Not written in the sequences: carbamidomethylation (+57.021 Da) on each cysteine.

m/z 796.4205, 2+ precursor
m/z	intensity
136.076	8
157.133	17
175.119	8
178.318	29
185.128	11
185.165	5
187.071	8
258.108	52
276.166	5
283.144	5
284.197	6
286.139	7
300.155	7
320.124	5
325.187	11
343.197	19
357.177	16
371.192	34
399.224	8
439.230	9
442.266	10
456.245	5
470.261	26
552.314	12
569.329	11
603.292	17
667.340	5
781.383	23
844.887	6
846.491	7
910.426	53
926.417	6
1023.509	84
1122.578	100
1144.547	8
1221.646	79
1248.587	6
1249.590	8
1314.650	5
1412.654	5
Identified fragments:
- immonium Y, 136.08
- int(AI-CO), 157.13
- y1, 175.12
- int(AI), 185.13
- b2, 187.07
- b3, 258.11
- y2, 276.17
- int(AIV), 284.20
- int(DAI), 300.16
- a4, 343.20
- int(LEN), 357.18
- b4, 371.19
- int(DAIV), 399.22
- y3, 439.23
- a5, 442.27
- int(VLEN), 456.25
- b5, 470.26
- y4, 552.31
- b6, 569.33
- y5, 667.34
- y6, 781.38
- y7, 910.43
- y8, 1023.51
- y9, 1122.58
- y10, 1221.65
Proposed peptide: ADAIVVLENDLYTR, low; ADALVVLENDLYTR, low
Mass alone cannot separate the I and L versions.
Observed mass: 1590.826 Da

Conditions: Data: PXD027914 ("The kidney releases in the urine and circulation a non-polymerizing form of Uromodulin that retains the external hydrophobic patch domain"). The sample: organism: Homo sapiens; method: Orbitrap Fusion Lumos, trypsin digest, EThcD. Protease for the digest: trypsin. Fragmentation = HCD.